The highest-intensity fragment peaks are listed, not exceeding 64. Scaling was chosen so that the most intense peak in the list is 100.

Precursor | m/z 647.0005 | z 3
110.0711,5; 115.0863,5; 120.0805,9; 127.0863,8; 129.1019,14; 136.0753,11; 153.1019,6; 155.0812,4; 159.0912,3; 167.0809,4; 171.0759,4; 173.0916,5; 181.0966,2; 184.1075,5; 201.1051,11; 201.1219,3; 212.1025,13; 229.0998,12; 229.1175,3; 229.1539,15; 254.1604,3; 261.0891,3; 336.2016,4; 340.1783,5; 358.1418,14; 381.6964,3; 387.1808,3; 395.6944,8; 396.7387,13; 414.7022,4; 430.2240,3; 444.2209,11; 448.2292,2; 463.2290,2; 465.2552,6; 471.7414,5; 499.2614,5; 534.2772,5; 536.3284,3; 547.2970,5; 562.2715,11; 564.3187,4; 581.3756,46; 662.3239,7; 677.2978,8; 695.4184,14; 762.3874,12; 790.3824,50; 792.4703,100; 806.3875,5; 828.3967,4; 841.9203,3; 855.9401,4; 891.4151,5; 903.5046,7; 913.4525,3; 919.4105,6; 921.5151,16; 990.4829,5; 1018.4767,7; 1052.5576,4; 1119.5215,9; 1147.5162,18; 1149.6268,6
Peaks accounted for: 136.0753 [imm(Y)] | 184.1075 [int PN-CO] | 201.1051 [int PM-CO] | 201.1219 [a2] | 212.1025 [int PN] | 229.0998 [int PM] | 229.1175 [b2] | 229.1539 [y2] | 254.1604 [int PR] | 261.0891 [int ME] | 358.1418 [int PME] | 387.1808 [b6-NH3²⁺] | 395.6944 [b6²⁺] | 396.7387 [y7²⁺] | 444.2209 [b7²⁺] | 448.2292 [int RYQ] | 465.2552 [int PNPR] | 499.2614 [b4] | 562.2715 [int NRYQ] | 581.3756 [y5] | 662.3239 [b5] | 695.4184 [y6] | 762.3874 [a6] | 790.3824 [b6] | 792.4703 [y7] | 806.3875 [b13²⁺] | 855.9401 [y14²⁺] | 903.5046 [y8-H2O] | 913.4525 [y15²⁺] | 921.5151 [y8] | 990.4829 [a8] | 1018.4767 [b8] | 1052.5576 [y9] | 1119.5215 [a9] | 1147.5162 [b9]
Peptide matches:
  LDNRYQPMEPNPRVPL 99%
Modified residues: none; Elemental formula: C85H135N25O25S; Theoretical neutral mass: 1937.9782 Da; Precursor error: +0.8 ppm; Matched intensity: 76%; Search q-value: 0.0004; From protein: Myeloperoxidase (MPO, P05164); Position in protein: 512-527; Protein's organism: Homo sapiens; Measured neutral mass: 1937.980 Da

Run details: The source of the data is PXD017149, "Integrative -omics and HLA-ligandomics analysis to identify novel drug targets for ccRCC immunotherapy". The material is from Homo sapiens. Conditions of this sample: material: tumor tissue; clinical group: clear cell renal cell carcinoma; extract: HLA class II peptides (Tü39 and L243 immunoprecipitation). These peptides were analyzed without prior protease digestion. Precursors were fragmented using HCD; instrument: LTQ Orbitrap.